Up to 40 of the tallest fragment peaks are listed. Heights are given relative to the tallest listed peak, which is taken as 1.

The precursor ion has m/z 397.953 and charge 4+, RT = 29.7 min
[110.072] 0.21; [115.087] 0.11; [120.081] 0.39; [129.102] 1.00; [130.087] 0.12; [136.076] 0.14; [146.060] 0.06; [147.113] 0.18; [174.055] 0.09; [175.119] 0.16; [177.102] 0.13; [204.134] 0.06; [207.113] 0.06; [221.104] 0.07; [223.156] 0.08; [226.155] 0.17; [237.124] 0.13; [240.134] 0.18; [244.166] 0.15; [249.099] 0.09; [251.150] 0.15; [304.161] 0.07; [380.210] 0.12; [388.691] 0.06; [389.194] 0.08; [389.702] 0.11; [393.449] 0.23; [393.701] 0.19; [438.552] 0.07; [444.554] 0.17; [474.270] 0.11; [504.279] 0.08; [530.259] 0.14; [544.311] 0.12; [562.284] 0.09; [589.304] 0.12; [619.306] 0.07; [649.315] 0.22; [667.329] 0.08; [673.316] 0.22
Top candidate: EKPKEEEW[Dioxidation]EKPK
Probability: 0.35
Close rivals: something unlisted, probability 0.65
Peak labels:
y(1) 147.113
y(2) 244.166
y(10)^3 444.554
b(10)^2 673.316
y(1)-H2O 129.102
y(1)-NH3 130.087
y(2)-H2O 226.155
b(2)-H2O 240.134
prec-H2O^4 393.449
prec-H2O^4+i 393.701

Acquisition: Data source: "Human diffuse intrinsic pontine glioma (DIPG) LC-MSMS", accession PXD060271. This one is from Homo sapiens. Whole cell lysates pulled down with anti-Flag affinity gel; eluates run on SDS-PAGE, Coomassie-stained, all bands excised and in-gel digested; LC-MS/MS on Q Exactive HF; proteins searched against human UniProt at 1% FDR. Conditions of this sample: material: cells; extract: anti-Flag immunoprecipitation. The protease used was trypsin. Instrument used: Q Exactive HF. Fragmentation used: HCD.